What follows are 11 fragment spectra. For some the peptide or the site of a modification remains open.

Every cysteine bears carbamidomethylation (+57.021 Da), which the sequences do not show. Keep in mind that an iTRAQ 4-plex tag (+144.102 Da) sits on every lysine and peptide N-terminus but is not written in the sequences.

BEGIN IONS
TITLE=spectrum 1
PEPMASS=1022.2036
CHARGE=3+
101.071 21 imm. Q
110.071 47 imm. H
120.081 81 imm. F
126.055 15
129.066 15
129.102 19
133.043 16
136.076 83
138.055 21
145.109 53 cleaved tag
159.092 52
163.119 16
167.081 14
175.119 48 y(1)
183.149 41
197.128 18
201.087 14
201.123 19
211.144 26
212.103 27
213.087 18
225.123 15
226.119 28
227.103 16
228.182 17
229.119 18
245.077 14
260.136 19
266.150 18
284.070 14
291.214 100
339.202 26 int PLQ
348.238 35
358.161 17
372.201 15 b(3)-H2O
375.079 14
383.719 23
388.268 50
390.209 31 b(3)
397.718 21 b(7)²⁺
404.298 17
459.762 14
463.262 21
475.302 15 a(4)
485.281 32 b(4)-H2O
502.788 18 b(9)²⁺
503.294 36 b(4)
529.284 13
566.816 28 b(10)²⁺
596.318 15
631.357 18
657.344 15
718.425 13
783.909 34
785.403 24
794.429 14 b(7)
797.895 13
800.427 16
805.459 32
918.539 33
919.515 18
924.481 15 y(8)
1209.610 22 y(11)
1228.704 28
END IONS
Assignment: ASSIPGHPLQLFVFTDGEVSDTFSVIR via the M+1 peak - probable, 90%
Chemical formula: C137[13C]3H215N34[15N]O42
Order taken from the database: A1-S3, P5-H7, P8-L9, L11-D16, G17-V19, S20-I26

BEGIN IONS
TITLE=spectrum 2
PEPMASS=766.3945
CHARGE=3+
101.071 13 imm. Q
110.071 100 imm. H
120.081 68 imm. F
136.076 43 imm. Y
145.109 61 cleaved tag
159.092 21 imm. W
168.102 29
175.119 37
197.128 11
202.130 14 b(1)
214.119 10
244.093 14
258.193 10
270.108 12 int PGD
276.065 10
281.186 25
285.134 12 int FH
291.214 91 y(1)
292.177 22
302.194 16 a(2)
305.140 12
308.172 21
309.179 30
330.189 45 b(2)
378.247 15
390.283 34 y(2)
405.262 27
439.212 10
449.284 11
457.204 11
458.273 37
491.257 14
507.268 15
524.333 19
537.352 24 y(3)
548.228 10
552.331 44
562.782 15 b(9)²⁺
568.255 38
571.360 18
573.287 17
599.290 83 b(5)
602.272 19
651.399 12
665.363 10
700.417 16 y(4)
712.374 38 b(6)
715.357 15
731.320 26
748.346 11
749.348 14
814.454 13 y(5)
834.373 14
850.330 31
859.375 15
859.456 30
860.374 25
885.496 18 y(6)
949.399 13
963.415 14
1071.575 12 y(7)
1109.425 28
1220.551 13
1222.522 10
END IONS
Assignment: GQPGDIFHQTWANYFVK via the M+1 peak - confident, 98%
Chemical formula: C103[13C]6H154N26[15N]2O27
Order taken from the database: P3-D5, F7-Q9

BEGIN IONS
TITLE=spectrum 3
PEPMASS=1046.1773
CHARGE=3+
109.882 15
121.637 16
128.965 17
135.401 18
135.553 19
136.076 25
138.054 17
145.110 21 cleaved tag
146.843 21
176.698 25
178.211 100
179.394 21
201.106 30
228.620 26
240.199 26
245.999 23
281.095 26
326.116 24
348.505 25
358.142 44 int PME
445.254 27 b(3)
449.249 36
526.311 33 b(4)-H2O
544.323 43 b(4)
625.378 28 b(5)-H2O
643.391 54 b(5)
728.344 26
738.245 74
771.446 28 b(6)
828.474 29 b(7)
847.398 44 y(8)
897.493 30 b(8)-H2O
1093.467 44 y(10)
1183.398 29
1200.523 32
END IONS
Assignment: VNSVVQGSPMEVITETLNMDSGSQNQAR via the M+1 peak - likely, 80%; or VNSVVQGSPMEVITETLN[Deamidated]MDSGSQNQAR - unlikely, 10%
Deamidation and a 13C precursor both add about 1 Da.

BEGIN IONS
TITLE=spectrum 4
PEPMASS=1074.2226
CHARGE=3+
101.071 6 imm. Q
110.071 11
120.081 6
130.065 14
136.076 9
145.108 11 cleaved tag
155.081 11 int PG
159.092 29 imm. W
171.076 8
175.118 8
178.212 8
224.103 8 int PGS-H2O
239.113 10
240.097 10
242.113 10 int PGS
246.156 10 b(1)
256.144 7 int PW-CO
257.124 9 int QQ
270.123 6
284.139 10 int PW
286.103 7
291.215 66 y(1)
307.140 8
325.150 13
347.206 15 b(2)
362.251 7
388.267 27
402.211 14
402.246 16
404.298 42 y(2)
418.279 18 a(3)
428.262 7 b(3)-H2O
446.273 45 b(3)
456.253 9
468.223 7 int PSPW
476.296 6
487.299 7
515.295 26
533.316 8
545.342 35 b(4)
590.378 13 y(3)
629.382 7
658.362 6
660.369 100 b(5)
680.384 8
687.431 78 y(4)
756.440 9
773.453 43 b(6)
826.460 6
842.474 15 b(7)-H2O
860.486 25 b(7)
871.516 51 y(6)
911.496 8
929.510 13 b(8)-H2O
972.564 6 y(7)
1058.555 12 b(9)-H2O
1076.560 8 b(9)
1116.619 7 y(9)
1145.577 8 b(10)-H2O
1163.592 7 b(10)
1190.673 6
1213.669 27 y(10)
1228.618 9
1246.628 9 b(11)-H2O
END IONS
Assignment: TTVVDLSSESTLQQWSTPGSTPSPWLK - confident, 99%
Chemical formula: C138[13C]6H226N34[15N]2O47
Order taken from the database: S8-E9, T11-T17, G19-S20, P22-S23

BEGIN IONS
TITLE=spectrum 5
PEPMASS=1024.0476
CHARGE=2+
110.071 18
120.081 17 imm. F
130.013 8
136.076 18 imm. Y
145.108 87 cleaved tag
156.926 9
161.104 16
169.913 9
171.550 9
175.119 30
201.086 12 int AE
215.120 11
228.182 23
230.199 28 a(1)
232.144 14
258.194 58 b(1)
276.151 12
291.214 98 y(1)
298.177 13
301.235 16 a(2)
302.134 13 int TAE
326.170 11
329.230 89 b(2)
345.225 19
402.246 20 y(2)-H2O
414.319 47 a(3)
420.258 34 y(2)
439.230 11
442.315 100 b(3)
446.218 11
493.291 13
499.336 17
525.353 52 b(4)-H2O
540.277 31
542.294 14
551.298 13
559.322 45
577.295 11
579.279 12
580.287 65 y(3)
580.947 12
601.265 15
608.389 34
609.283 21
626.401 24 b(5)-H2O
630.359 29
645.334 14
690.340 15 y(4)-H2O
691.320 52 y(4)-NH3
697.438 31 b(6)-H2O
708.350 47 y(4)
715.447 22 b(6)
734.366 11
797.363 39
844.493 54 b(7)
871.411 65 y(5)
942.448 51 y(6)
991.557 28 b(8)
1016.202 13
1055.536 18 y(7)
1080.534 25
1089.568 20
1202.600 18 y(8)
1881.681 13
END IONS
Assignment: LALTTAEFLAYQCEK via the M+1 peak - confident, 99%
Chemical formula: C87[13C]6H148N20[15N]2O27S
Order taken from the database: T4-A6

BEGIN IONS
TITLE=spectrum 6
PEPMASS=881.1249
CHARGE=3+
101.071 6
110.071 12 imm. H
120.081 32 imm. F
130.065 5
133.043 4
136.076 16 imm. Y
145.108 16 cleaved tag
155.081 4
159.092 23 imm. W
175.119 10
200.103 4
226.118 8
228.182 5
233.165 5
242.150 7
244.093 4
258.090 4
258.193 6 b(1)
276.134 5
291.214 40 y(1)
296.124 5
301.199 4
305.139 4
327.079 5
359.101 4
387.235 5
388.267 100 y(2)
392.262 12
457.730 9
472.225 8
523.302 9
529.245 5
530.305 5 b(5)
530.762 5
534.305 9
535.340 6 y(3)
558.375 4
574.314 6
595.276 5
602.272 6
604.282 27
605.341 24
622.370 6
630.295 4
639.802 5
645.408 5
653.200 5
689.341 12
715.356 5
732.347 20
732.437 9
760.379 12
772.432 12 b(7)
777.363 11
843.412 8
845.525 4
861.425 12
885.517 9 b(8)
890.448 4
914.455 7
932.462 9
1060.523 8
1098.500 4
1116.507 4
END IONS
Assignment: LAGGSLELWAGSVEHSFGYFPK via the M+1 peak - likely, 75%; or something else - unlikely, 25%

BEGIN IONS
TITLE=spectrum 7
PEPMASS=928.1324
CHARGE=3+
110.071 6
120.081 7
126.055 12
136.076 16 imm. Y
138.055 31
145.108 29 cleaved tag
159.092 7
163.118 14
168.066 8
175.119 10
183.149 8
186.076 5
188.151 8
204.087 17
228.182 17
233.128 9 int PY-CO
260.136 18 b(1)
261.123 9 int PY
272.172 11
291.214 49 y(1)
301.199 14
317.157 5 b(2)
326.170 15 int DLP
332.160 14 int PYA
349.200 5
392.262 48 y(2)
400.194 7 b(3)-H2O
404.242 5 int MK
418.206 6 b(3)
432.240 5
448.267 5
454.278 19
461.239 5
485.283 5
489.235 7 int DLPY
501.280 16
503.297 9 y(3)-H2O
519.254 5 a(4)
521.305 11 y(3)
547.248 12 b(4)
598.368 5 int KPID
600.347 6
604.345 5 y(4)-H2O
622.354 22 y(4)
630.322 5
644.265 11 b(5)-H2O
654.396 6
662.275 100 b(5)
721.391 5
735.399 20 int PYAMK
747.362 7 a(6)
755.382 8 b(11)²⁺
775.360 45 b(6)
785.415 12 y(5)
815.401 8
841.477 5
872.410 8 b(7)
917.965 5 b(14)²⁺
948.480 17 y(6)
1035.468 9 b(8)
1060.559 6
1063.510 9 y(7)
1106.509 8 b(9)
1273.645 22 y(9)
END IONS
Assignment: N[Deamidated]GTEDLPYAMKPIDYYTETK - confident, 99%
Chemical formula: C117[13C]9H192N25[15N]3O40S
Order taken from the database: M10-K11, P12-I13

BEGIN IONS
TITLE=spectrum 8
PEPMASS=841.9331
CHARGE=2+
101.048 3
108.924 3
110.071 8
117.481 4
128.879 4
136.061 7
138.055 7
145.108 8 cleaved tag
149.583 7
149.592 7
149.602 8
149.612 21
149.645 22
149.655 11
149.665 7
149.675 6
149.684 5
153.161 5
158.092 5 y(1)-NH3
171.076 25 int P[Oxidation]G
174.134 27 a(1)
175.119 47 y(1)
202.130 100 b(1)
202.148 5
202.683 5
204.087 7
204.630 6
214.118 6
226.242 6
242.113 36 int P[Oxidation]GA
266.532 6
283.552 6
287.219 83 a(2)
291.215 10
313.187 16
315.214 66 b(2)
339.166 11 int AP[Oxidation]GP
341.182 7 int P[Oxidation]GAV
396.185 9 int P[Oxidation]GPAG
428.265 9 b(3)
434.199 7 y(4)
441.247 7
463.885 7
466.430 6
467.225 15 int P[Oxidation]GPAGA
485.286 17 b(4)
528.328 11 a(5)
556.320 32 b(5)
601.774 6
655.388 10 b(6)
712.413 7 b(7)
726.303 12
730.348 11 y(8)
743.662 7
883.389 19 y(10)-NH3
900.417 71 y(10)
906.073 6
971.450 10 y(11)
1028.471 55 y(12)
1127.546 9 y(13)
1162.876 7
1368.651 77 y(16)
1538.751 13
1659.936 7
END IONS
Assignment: GIP[Oxidation]GAVGAP[Oxidation]GPAGASGDR - likely, 75%; or something else - unlikely, 25%

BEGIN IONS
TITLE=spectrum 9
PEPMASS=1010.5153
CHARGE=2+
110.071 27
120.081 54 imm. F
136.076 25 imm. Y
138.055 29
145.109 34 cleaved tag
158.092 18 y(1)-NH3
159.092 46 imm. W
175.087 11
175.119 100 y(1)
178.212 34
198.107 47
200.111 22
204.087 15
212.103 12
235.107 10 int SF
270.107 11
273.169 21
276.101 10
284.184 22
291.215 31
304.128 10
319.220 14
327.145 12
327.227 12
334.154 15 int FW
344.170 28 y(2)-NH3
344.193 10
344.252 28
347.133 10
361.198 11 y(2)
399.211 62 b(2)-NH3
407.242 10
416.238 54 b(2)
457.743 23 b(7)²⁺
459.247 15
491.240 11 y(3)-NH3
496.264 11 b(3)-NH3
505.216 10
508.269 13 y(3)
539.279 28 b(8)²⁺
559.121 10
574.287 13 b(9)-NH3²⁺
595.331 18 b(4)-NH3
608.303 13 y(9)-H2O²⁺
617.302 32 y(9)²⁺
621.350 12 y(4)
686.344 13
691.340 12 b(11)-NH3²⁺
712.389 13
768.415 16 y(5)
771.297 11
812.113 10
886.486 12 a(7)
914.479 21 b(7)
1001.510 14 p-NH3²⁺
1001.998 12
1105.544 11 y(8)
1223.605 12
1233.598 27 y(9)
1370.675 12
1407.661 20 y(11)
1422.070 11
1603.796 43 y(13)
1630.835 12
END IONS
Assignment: RDPVSSQYSSFLFWR via the M+1 peak - confident, 99%
Chemical formula: C91[13C]3H135N24[15N]O25
Order taken from the database: R1-D2, P3-V4

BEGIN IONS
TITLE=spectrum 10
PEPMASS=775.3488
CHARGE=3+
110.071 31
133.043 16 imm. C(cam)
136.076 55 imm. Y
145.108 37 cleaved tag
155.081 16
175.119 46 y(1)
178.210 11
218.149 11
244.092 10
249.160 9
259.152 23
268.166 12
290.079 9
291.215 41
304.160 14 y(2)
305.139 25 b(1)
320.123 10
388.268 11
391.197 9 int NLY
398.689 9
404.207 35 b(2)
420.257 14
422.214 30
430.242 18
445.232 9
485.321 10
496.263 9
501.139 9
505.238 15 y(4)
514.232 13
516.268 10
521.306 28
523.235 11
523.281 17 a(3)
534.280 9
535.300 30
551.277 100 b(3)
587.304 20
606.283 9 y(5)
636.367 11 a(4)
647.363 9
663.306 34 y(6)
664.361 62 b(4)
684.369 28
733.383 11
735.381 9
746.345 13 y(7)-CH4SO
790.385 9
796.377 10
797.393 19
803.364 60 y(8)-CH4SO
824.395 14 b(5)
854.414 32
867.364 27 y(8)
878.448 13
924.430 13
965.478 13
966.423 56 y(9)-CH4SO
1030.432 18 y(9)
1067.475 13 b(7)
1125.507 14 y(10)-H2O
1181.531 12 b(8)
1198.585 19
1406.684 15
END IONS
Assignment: CVFICENNLYGM[Oxidation]GTSNER - confident, 99%
Chemical formula: C93[13C]3H150N27[15N]O33S3
Order taken from the database: E6-N7, G11-M12, S15-N16

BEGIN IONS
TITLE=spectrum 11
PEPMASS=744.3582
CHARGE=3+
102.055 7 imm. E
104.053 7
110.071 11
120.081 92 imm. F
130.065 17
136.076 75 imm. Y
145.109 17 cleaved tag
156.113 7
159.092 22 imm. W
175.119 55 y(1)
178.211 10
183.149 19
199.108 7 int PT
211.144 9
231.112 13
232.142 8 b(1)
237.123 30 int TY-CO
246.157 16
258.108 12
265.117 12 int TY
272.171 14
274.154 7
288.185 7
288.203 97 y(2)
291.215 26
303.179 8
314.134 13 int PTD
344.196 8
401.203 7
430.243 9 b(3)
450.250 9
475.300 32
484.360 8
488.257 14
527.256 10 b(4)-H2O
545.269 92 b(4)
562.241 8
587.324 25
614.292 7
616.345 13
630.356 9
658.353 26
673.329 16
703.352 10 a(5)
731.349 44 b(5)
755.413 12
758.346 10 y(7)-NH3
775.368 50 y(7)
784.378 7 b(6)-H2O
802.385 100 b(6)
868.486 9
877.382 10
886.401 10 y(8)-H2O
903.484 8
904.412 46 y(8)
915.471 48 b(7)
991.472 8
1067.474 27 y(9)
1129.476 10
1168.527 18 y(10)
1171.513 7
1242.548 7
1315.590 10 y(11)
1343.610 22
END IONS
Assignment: SPTDWALFTYEGNSNDIR via the M+1 peak - confident, 99%
Chemical formula: C96[13C]3H144N25[15N]O33
Order taken from the database: P2-T3, G12-D16

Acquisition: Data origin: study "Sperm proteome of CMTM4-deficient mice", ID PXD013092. The biological material was derived from Mus musculus. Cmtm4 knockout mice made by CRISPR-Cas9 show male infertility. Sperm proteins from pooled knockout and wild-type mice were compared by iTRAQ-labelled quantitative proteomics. Sample details: material: sperm; itraq mix: Cmtm4 knockout and wild type. The sample was digested using trypsin. Recorded on Q Exactive.